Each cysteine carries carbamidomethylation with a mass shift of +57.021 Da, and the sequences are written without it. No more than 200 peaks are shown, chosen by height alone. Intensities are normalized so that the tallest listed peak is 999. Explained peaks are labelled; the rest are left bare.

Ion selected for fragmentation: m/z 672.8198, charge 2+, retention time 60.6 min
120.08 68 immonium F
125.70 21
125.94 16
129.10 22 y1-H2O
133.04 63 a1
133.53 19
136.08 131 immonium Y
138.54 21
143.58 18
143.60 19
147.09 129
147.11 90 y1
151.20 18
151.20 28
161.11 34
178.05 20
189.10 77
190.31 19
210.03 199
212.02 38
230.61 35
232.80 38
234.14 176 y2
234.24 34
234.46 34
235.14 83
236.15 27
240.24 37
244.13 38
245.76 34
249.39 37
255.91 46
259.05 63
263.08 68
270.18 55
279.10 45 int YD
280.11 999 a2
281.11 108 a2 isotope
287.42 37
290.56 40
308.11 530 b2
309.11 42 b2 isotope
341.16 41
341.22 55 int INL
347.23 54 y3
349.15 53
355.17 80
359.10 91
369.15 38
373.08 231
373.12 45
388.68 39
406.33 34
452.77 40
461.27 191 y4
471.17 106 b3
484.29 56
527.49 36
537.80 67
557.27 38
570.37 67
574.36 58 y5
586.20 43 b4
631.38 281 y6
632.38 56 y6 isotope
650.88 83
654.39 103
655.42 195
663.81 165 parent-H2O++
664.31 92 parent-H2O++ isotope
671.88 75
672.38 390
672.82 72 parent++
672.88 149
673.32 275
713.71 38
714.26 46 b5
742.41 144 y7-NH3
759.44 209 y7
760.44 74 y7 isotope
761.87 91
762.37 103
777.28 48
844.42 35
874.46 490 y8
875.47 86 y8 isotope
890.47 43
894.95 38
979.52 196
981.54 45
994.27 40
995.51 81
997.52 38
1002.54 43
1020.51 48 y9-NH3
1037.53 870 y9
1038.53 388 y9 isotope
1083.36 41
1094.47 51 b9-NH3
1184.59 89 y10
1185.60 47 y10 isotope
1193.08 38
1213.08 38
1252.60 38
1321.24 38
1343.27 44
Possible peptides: {"CFYDQGINLSK": 0.99}
Calculated mass: 1343.6180 Da | Mass error: +5.2 ppm | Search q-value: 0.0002 | From protein: Prephenate dehydratase (pheA, Q3Z6A4) | Location: 210-220 | Species: Dehalococcoides mccartyi | Measured neutral mass: 1343.625 Da | Stretches of unproven order: none

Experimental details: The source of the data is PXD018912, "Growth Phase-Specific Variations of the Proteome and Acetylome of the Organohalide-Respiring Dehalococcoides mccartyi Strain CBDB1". This sample is of Dehalococcoides mccartyi CBDB1 origin. Experimental condition: strain: CBDB1; material: cells; medium: carbonate-buffered synthetic medium with acetate, hydrogen and 1,2,3-trichlorobenzene. Peptides were produced with trypsin as the protease.